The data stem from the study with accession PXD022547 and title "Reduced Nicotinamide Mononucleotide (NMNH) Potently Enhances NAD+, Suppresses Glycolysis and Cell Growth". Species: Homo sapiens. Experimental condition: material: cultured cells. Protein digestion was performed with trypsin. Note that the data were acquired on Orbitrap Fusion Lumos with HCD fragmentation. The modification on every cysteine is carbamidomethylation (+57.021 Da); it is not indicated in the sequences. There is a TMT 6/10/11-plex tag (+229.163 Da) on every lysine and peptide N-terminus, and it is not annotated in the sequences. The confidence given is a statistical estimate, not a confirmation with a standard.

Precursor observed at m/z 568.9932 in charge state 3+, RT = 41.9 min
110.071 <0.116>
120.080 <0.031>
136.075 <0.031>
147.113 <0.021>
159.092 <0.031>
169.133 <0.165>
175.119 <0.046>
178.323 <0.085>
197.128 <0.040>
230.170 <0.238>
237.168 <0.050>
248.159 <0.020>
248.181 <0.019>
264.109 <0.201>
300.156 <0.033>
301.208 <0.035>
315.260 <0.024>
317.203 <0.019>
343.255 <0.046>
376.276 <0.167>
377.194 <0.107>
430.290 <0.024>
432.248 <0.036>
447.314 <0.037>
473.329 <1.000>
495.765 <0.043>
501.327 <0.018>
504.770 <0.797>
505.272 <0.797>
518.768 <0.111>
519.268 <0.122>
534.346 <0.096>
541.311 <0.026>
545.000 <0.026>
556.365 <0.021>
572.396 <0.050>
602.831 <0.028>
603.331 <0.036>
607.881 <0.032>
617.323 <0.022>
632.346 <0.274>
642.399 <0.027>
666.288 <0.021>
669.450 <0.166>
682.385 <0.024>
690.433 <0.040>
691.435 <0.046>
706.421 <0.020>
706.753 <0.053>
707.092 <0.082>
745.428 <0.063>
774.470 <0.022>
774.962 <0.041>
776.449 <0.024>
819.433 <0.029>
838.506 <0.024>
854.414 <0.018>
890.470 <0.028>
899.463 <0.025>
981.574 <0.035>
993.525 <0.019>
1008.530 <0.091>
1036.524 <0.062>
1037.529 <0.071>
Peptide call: ISSDLD(-18.01)GHPVPK (highly likely)
Mods: dehydration on D6
Intensity explained: 44%
Protein match: Transketolase (TKT, P29401)
Order not shown by the fragments: S3-D4, D6-G7
Marked peaks:
  376.276 y1
  473.329 y2
  237.168 y2^2
  572.396 y3
  669.450 y4
  343.255 b1
  430.290 b2
  632.346 b4
  745.428 b5
  899.463 b7
  1036.524 b8
  518.768 b8^2
  315.260 a1
  1008.530 a8
  110.071 imm. H
  230.170 tag ion
  519.268 b8^2 13C
  1037.529 b8 13C